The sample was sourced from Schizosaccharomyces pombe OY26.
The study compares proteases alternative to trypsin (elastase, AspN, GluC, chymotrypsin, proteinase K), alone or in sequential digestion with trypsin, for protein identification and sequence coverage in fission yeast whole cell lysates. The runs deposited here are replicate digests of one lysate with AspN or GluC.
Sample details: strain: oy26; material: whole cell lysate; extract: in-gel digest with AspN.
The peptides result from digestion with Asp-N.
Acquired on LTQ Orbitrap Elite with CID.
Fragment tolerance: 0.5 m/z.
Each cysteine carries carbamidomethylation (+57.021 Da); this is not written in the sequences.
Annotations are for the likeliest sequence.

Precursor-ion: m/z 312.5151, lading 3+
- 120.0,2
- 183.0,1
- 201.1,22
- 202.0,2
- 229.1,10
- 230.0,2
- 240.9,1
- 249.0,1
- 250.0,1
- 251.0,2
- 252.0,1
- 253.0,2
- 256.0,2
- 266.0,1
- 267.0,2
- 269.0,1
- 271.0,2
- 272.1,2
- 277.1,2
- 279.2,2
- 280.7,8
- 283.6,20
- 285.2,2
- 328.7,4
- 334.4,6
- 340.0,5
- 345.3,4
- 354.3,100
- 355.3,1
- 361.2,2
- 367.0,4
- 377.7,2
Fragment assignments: 280.7 = y5 2+, 354.3 = y6 2+, 229.1 = b2, 201.1 = a2, 120.0 = Imm-F
Candidate: DIFTGRVK - high, 99%
Chemical formula: C42H70N12O12
Monoisotopic mass: 934.5236 Da
Precursor mass error: -0.2 ppm
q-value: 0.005
Protein's organism: Schizosaccharomyces pombe
Precursor neutral mass: 934.523 Da
Residues whose order the peaks leave open: D1-I2, T4-K8